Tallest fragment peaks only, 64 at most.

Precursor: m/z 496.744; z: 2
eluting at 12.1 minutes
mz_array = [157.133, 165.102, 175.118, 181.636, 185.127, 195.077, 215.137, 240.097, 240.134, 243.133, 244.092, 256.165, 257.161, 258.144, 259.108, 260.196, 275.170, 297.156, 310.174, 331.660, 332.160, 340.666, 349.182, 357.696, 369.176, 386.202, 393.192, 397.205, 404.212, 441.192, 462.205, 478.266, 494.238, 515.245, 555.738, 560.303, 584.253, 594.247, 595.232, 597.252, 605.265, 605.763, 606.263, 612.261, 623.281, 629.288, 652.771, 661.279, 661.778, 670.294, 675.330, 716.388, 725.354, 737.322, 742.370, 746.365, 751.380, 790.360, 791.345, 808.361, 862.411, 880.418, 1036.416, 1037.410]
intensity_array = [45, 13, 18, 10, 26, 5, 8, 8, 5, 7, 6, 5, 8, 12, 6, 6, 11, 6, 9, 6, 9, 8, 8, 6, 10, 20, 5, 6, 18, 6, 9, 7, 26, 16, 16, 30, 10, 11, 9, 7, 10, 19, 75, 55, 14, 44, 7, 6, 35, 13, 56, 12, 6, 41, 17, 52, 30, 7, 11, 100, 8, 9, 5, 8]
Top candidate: ALANETMSR [0.99]
PTMs: none
Calculated monoisotopic mass: 991.4757 Da
Bond coverage: 6 of 8
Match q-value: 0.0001
Protein match: Vacuolar protein sorting-associated protein 16 (VPS16, Q03308)
Location: 789-797
Organism: Saccharomyces cerevisiae
Neutral mass: 991.473 Da
Peaks accounted for: y7 = 808.36, a2 = 157.13, y6 = 737.32, y4 = 494.24, b2 = 185.13, y1 = 175.12, y5 = 623.28, y5-H2O = 605.27, y3 = 393.19, b3 = 256.17

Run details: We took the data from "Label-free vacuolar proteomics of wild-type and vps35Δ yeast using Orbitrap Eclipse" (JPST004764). organism=Saccharomyces cerevisiae. Conditions of this sample: strain: BY4741; material: isolated vacuoles; genotype: vps35 deletion; time: stationary phase. Enzyme used for proteolysis: trypsin. Mass spectrometer: Orbitrap Eclipse. Fragmentation method: HCD.